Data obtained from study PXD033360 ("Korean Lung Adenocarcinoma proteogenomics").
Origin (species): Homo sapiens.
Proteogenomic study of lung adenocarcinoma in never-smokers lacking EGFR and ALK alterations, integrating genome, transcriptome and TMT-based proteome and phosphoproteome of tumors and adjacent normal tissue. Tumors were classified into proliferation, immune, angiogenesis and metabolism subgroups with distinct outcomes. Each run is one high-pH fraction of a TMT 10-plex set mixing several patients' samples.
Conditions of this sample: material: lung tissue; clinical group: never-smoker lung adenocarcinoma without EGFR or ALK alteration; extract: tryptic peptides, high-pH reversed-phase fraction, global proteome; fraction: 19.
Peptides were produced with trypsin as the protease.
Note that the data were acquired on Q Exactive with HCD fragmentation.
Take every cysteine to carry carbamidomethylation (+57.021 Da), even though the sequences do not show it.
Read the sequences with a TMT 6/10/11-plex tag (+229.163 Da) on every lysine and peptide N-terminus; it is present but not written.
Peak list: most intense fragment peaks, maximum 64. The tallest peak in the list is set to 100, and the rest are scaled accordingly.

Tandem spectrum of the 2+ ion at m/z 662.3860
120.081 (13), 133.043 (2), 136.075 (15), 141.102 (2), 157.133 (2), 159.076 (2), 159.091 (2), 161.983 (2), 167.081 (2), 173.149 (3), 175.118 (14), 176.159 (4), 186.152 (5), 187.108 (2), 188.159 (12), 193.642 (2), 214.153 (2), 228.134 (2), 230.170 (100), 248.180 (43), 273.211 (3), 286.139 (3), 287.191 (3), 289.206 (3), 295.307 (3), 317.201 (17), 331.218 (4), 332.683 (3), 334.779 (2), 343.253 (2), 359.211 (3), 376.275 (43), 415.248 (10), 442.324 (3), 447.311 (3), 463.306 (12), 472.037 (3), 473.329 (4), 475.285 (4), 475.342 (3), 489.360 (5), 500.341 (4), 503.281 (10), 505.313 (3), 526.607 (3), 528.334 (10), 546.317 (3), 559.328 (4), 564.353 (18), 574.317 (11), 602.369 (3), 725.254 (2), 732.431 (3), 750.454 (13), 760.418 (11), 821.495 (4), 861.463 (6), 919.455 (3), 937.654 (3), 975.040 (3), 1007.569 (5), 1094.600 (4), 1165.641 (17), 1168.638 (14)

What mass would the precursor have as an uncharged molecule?
It is 1322.757 Da, since (m/z − 1.00728) × 2 gives that value.

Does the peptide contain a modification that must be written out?
No reportable modification.

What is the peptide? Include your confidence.
SWASVTSK
Certainty: 0.99

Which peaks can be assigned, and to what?
230.17: tag ion
376.28: y1
564.35: y3
317.20: b1
750.45: y5
463.31: y2
760.42: b5
574.32: b3
503.28: b2
861.46: b6
1007.57: y7
475.29: a2
821.50: y6
546.32: a3
289.21: a1
159.09: Imm-W

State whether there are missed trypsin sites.
Count: 0.

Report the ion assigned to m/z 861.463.
m/z 861.463 is due to b6, that is, the first 6 residues (SWASVT), charge 1+.